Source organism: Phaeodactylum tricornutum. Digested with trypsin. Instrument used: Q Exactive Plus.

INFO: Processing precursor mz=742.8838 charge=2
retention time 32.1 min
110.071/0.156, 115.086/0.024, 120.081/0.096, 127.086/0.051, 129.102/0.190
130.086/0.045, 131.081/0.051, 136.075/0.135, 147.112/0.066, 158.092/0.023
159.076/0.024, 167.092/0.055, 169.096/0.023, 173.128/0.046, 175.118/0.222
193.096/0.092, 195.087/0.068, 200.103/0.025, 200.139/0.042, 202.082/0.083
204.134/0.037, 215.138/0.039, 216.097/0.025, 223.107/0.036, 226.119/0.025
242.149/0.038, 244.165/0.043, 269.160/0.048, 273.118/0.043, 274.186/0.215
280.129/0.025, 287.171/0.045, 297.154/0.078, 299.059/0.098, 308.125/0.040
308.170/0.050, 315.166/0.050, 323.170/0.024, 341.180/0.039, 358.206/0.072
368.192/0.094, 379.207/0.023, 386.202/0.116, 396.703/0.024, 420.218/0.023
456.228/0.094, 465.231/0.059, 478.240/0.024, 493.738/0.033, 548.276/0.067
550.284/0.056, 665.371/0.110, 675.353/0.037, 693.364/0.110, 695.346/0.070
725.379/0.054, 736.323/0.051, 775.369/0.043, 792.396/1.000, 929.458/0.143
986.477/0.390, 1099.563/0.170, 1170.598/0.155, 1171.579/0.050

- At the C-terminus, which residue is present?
  Arginine, i.e. R.

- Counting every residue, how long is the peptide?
  Peptide length = 16 residues.

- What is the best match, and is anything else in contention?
  #1 GGSLALGHPFGATGSR (near certain, 99%)

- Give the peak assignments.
  110.07 immonium H | 120.08 immonium F | 131.08 int TG-CO | 158.09 y1-NH3 | 159.08 int TG | 167.09 int GH-CO | 175.12 y1 | 195.09 int GH | 202.08 b3 | 242.15 int ALG | 287.17 a4 | 297.15 b4-H2O | 308.17 int LGH | 315.17 b4 | 358.21 a5 | 368.19 b5-H2O | 379.21 int ALGH | 386.20 b5 | 396.70 y8 2+ | 420.22 y4 | 456.23 y9-H2O 2+ | 465.23 y9 2+ | 493.74 y10 2+ | 548.28 y6 | 550.28 y11 2+ | 665.37 a8 | 675.35 b8-H2O | 693.36 b8 | 695.35 y7 | 775.37 y8-NH3 | 792.40 y8 | 929.46 y9 | 986.48 y10 | 1099.56 y11 | 1170.60 y12